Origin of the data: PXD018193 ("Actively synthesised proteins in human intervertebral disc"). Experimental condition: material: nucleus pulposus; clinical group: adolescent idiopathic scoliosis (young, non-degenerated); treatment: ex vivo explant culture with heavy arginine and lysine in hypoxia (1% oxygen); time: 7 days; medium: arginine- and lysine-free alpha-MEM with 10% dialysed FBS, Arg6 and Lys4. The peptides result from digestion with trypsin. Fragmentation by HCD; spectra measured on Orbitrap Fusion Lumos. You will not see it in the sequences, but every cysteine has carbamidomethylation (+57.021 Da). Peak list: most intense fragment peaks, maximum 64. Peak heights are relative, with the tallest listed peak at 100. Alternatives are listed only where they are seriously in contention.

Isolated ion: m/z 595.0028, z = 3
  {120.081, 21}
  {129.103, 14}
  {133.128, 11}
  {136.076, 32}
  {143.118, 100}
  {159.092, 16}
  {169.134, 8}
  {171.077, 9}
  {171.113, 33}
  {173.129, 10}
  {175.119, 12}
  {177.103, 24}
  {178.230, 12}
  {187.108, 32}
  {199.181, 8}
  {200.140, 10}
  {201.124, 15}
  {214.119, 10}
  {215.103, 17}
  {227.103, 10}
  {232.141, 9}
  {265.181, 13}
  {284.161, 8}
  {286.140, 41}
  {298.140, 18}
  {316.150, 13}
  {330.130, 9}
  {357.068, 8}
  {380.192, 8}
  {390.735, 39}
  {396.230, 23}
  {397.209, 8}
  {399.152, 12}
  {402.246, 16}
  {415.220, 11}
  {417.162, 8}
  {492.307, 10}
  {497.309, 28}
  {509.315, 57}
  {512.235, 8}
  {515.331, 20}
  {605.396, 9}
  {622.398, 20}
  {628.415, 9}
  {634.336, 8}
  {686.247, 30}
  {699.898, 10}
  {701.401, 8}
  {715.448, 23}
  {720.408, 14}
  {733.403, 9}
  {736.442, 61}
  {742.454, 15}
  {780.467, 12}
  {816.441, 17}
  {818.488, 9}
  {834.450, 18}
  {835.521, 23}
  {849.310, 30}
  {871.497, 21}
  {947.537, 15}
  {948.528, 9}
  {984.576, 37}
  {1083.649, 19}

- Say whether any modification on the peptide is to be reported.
  Yes (a SILAC label on K16).

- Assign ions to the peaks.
  265.181 y2; 492.307 y4; 605.396 y5; 742.454 y6; 871.497 y7; 984.576 y8; 1083.649 y9; 699.898 y12 2+; 171.113 b2; 286.140 b3; 133.128 y1-H2O; 143.118 a2; 298.140 internal DSL-H2O; 316.150 internal DSL; 330.130 internal DVD; 380.192 internal IEH; 415.220 internal VDSL; 417.162 internal DVDS

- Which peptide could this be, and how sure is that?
  * GLDVDSLVIEHIQVNK(+4), firm

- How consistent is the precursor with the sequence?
  Calc. m/z 595.0014, error +2.3 ppm.

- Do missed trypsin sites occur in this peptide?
  Zero.

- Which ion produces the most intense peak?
  m/z 143.118 is assigned as a2, that is, the first 2 residues (GL), charge 1+, minus CO.